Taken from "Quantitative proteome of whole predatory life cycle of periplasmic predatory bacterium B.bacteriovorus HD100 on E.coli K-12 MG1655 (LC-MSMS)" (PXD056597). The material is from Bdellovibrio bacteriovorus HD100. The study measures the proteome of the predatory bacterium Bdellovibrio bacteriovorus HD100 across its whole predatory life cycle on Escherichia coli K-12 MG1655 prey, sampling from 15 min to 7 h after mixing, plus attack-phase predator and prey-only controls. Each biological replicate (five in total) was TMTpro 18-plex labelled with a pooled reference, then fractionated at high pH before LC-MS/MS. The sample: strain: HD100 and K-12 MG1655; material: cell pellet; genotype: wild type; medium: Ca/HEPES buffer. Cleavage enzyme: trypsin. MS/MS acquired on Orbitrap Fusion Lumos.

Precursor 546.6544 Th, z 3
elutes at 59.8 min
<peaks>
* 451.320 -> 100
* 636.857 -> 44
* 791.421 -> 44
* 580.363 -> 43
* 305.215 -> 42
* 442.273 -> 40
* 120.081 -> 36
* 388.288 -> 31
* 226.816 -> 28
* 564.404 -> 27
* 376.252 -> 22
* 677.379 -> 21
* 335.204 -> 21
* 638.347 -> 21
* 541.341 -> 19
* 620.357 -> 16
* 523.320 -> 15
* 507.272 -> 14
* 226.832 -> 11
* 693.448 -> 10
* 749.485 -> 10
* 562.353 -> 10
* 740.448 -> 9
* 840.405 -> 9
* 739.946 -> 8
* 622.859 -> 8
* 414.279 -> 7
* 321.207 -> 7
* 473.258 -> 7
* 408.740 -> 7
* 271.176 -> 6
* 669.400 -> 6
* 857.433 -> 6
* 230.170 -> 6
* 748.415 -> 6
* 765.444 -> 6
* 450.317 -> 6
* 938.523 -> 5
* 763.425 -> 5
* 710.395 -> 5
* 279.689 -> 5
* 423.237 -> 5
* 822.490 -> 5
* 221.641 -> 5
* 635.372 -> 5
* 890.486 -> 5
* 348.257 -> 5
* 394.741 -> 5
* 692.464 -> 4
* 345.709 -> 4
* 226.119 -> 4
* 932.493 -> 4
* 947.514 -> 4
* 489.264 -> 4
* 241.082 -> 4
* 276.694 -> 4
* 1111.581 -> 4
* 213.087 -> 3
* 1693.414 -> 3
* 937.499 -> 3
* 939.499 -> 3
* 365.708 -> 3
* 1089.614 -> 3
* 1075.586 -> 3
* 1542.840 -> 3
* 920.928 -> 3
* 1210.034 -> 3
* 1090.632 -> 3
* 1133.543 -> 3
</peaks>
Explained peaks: 451.320 y1, 580.363 y2, 693.448 y3, 822.490 y4, 442.273 b1, 221.641 b1^2, 541.341 b2, 271.176 b2^2, 669.400 b3, 335.204 b3^2, 408.740 b4^2, 473.258 b5^2, 562.353 y2-H2O, 414.279 a1, 120.081 immonium F, 305.215 cleaved tag
Top hit: (tmtpro)-HVQFEIEK(tmtpro) - near certain
Modifications: a TMTpro tag on the N-terminus and a TMTpro tag on K8 | Elemental formula: C63[13C]14H122N14[15N]4O20 | Theoretical neutral mass: 1636.9434 Da | Mass error: -1.2 ppm | Explained intensity: 43% | Residues whose order the peaks leave open: none